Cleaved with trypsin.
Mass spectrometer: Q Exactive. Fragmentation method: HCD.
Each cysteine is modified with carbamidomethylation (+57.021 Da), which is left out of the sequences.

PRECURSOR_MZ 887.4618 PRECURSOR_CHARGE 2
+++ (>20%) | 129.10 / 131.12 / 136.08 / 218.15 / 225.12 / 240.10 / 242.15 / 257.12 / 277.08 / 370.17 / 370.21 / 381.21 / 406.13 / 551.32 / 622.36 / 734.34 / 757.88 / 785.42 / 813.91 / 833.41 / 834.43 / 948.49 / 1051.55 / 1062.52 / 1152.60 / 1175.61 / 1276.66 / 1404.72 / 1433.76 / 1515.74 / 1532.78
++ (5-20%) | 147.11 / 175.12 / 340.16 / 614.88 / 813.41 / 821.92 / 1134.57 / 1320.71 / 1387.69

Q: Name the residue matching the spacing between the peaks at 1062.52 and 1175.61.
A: Spacing 113.09 -> leucine or isoleucine (L/I), residue mass 113.08.

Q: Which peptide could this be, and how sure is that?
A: IQQQTINYYAGLYAK
Match probability: 0.99

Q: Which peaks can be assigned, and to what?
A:
m/z 1062.52: y9
m/z 242.15: b2
m/z 1276.66: y11
m/z 757.88: y13-H2O^2+
m/z 1532.78: y13
m/z 785.42: y7
m/z 257.12: QQ internal
m/z 1175.61: y10
m/z 381.21: y3
m/z 1404.72: y12
m/z 551.32: y5
m/z 948.49: y8
m/z 622.36: y6
m/z 370.21: b3
m/z 1515.74: y13-NH3
m/z 225.12: b2-NH3
m/z 129.10: y1-H2O
m/z 136.08: immonium Y
m/z 218.15: y2
m/z 821.92: y14-H2O^2+
m/z 147.11: y1
m/z 1387.69: y12-NH3

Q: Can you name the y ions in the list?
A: y1, y2, y3, y5, y6, y7, y8, y9, y10, y11, y12 and y13.

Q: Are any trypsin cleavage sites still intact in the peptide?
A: No missed sites.

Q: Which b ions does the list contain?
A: b2 and b3.